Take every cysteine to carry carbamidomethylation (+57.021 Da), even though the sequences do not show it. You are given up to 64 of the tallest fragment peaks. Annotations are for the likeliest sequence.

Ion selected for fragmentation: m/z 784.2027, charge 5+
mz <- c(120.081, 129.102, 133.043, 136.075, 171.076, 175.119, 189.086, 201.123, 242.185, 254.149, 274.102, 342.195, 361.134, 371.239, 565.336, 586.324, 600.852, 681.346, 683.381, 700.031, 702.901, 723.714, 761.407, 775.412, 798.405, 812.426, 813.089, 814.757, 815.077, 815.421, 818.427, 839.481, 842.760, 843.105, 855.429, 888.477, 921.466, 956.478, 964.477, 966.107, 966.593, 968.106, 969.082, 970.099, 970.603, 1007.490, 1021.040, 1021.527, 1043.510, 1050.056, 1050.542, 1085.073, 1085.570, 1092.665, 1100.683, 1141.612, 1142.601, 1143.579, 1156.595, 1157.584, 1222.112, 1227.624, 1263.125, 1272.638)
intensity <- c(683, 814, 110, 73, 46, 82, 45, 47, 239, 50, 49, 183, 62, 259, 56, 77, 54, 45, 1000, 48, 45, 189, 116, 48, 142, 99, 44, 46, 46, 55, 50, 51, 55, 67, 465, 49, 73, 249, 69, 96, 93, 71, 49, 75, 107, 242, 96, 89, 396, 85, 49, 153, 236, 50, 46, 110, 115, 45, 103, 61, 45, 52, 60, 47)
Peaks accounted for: 175.119 y1+ | 371.239 y3+ | 586.324 y5+ | 683.381 y6+ | 342.195 y6++ | 798.405 y7+ | 855.429 y8+ | 956.478 y9+ | 1043.510 y10+ | 1156.595 y11+ | 1227.624 y12+ | 242.185 b2+ | 565.336 b10++ | 600.852 b11++ | 702.901 b13++ | 700.031 b19+++ | 1085.073 b20++ | 723.714 b20+++ | 1141.612 b21++ | 761.407 b21+++ | 814.757 b22+++ | 1021.527 b28+++ | 254.149 b5-H2O++ | 1263.125 b23-H2O++ | 171.076 internal ST-H2O | 189.086 internal ST | 201.123 internal LS | 274.102 internal TGD | 361.134 internal STGD | 120.081 imm F | 133.043 imm C(cam) | 136.075 imm Y | 1085.570 b20++ M+1
Match: LKPEGLHQLLAGFEDKSAYALCTFALSTGDPSQPVR
Probability correct: 0.98
Chemical formula: C175H274N46O54S; Error: -1.5 ppm; Intensity explained: 66%; Protein: Inosine triphosphate pyrophosphatase (ITPA, Q9BY32); Measured neutral mass: 3915.977 Da; Residues the ladder does not order: L1-K2, P3-L10, G12-F13, E14-Y19, T23-F24, S32-Q33, P34-V35

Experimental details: Sample origin: Homo sapiens. Enzymatic digestion was performed using trypsin. Spectra were acquired by HCD fragmentation.